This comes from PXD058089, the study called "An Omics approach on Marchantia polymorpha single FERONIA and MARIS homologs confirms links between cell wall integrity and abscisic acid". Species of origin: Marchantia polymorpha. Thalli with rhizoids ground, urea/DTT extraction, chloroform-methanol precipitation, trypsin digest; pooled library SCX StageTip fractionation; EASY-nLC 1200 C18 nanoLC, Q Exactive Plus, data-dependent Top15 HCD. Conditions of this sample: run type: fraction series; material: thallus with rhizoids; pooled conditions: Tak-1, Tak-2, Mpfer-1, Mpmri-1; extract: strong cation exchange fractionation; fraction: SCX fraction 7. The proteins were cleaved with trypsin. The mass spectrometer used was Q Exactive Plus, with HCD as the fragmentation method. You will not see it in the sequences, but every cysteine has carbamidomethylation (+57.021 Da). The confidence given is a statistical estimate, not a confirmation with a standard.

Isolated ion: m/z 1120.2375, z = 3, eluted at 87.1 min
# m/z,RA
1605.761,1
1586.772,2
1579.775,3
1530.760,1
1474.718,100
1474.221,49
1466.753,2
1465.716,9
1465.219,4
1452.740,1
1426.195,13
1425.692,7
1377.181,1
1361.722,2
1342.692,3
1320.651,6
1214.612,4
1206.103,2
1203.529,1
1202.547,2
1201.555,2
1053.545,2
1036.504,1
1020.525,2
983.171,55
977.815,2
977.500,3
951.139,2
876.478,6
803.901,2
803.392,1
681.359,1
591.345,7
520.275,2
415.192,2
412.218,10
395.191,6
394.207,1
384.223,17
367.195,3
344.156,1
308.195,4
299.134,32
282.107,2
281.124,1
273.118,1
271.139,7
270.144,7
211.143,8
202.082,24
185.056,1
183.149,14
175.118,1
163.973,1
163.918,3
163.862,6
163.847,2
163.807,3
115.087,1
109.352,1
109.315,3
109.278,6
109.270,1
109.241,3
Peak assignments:
- y1 +R, 175.118
- y5, 591.345
- y8 +AVD, 876.478
- y12, 1342.692
- y14 +ED, 1586.772
- y21(2+), 1214.612
- y23(2+) +PD, 1320.651
- y24(2+) +L, 1377.181
- y25(2+) +P, 1425.692
- y26(2+) +P, 1474.221
- y27(2+) +L, 1530.760
- b2 +SN, 202.082
- b3 +P, 299.134
- b4 +L, 412.218
- y21-NH3(2+), 1206.103
- y26-H2O(2+), 1465.219
- y26-NH3(2+), 1465.716
- b2-NH3, 185.056
- b3-H2O, 281.124
- b3-NH3, 282.107
- b4-H2O, 394.207
- b4-NH3, 395.191
- b26-H2O(2+), 1426.195
- a3, 271.139
- a4, 384.223
- int PL-CO, 183.149
- int PL, 211.143
- int PLP, 308.195
- int PPLPD, 520.275
- y26(2+) iso1, 1474.718
Top hit: SNPLPPLPDQVFVRPDEDLTHDAVDTTLTR
Confidence: 0.90
PTMs: none; Calculated mass: 3357.6841 Da; Intensity explained: 72%; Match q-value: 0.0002; Precursor neutral mass: 3357.691 Da; Order not fixed by the main ion series: S1-N2, P8-D9, Q10-D16, E17-D18, L19-D22, A23-D25, T26-T29